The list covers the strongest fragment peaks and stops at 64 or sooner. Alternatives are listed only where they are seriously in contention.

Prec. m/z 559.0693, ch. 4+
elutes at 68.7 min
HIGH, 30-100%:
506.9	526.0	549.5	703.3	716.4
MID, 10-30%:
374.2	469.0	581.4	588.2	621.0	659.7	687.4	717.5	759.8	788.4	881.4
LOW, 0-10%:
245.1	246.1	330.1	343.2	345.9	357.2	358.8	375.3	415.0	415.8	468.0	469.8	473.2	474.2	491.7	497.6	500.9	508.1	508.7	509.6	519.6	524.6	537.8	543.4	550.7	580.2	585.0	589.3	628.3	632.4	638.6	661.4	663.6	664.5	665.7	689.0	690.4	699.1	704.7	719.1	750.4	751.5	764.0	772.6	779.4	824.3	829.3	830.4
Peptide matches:
1. (+229.16)-PHIIPFILDEIGADVQAR [confident]
Modified residues: a TMT 6/10/11-plex tag on the N-terminus | Error: +0.5 ppm | Intensity explained: 50% | Cleavages seen: 9 of 17 | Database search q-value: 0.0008 | Source protein: Pyrroline-5-carboxylate reductase 2 (PYCR2, Q96C36) | Location: 72-89 | Measured neutral mass: 2232.248 Da | Residues whose order the peaks leave open: P1-I4, P5-D9, A17-R18
Peak annotations: 246.1: y2, 345.9: b4^2, 358.8: y7^2, 374.2: y3, 375.3: y3 13C, 473.2: y4, 588.2: y5, 589.3: y5 13C, 638.6: b9^2, 690.4: b4, 703.3: b10^2, 716.4: y7, 717.5: y7 13C, 750.4: b11-H2O^2, 759.8: b11^2, 772.6: y14^2, 788.4: b12^2, 881.4: b14^2

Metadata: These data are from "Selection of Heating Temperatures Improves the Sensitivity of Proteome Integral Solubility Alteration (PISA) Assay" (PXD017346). The analysed material came from Homo sapiens. Experimental condition: material: cell line lysate. Digest: trypsin. Peptides were fragmented with CID and the spectra were recorded on Orbitrap Fusion. MS2 resolution: low (0.5 m/z tolerance).